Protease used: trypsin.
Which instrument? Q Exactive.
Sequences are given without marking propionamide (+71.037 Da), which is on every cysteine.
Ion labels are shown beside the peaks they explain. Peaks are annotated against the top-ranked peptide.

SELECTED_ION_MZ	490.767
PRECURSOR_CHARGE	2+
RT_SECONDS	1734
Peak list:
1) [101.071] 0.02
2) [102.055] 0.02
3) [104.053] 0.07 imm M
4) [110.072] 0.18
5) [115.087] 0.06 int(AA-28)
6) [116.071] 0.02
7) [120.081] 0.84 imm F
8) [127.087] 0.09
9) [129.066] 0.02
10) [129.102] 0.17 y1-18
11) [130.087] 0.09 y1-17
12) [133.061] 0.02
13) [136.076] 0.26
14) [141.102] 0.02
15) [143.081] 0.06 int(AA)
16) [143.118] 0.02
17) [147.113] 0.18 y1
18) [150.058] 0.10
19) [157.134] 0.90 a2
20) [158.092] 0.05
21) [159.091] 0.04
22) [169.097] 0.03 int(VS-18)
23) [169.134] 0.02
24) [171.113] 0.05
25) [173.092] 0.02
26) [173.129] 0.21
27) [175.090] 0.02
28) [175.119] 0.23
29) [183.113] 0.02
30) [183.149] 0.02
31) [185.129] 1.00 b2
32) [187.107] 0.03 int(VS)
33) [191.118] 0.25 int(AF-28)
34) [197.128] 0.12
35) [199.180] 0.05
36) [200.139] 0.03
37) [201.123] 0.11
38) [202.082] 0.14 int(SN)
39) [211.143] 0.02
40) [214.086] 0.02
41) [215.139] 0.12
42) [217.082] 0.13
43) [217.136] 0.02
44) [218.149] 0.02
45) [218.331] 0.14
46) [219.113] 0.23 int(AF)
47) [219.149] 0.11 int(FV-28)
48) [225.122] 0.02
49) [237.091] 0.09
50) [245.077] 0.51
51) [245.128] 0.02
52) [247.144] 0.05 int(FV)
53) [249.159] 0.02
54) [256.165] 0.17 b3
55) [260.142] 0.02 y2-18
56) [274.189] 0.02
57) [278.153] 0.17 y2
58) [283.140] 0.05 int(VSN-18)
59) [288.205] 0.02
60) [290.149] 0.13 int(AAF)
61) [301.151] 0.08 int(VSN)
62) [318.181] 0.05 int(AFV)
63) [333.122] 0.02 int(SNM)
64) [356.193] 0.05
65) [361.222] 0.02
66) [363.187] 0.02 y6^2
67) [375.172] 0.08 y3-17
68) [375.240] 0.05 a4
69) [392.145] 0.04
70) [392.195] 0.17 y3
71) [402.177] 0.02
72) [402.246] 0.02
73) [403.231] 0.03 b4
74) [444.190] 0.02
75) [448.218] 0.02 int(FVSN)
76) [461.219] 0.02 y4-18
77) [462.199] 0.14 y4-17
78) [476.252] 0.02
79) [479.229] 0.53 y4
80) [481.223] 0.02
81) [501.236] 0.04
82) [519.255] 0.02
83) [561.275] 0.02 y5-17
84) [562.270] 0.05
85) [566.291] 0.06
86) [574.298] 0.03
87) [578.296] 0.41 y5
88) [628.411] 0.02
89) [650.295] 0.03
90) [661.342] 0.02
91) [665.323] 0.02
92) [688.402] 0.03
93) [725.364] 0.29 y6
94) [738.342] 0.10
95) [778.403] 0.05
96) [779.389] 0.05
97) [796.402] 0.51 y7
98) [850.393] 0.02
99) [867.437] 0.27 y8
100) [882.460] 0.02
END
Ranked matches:
1. LAAFVSNMK | secure
PTMs: none | Chemical formula: C44H73N11O12S | Backbone bonds with an ion: 8 of 8 | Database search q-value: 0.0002 | Precursor neutral mass: 979.519 Da